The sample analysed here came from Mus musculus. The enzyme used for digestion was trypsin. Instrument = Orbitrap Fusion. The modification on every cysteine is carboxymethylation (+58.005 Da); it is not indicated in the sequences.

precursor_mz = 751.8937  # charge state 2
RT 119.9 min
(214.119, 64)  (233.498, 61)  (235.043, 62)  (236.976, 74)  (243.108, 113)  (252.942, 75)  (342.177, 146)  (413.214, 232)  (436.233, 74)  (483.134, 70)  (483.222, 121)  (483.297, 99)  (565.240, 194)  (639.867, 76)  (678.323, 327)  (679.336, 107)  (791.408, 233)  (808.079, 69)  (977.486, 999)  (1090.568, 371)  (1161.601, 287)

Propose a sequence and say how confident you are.
1) VNQAIWLLCTGAR (99%)

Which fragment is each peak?
y5 at 565.24, y6 at 678.32, y7 at 791.41, y8 at 977.49, y9 at 1090.57, y10 at 1161.60, b2 at 214.12, b3 at 342.18, b4 at 413.21, internal-NQ at 243.11

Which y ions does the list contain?
y5, y6, y7, y8, y9 and y10.